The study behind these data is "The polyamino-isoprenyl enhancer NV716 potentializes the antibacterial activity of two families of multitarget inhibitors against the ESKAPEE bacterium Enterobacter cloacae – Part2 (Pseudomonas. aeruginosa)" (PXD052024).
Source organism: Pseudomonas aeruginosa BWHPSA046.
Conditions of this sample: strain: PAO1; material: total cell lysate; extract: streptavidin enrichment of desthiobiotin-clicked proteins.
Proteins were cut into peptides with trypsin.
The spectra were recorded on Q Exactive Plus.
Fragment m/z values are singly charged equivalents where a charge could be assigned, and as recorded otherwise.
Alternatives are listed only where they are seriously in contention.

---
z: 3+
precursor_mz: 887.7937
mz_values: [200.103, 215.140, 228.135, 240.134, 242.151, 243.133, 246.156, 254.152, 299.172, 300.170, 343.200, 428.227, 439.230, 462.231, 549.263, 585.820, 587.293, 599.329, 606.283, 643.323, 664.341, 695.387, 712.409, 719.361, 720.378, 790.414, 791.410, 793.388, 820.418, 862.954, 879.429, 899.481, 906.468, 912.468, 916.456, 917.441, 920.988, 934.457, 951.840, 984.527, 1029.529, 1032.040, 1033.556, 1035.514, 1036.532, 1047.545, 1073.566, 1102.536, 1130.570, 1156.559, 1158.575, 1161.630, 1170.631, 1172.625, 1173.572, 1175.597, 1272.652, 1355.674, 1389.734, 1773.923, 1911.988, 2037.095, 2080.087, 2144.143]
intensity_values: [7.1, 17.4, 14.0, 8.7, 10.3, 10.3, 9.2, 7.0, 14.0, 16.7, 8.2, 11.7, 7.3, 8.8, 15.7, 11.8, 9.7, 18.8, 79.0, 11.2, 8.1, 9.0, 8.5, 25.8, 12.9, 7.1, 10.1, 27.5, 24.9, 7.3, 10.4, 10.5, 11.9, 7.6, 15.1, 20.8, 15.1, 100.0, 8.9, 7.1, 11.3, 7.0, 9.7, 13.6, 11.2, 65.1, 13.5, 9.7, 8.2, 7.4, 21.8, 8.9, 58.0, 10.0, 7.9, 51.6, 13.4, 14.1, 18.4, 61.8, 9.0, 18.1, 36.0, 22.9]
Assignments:
y9 934.457
y6 606.283
y10 1047.545
y11 1175.597
y7 719.361
y8 820.418
y11-NH3 1158.575
y9-NH3 917.441
b4 599.329
y13 1389.734
internal TL 215.140
b2 300.170
y5 549.263
b7 916.456
b12-H2O 1355.674
internal LN 228.135
b11 1272.652
b3 428.227
y10-H2O 1029.529
internal LQ 242.151
b10²⁺ 587.293
b9 1102.536
y2 246.156
b5-NH3 695.387
y4 462.231
b5 712.409
internal TLQ 343.200
b10 1173.572
b16-H2O²⁺ 912.468
b10-NH3 1156.559
y20²⁺ 1032.040
Matches:
#1 LWQK(+43.01)LGM(+15.99)ADAVTLQLNTLGSSEAR - probable
Mods: carbamylation on K4 and oxidation on M7
Calculated mass: 2660.3592 Da
Precursor error: +0.0 ppm
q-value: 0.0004
Source protein: Histidine--tRNA ligase (hisS, Q9HXJ5)
Species: Pseudomonas aeruginosa
Observed mass: 2660.359 Da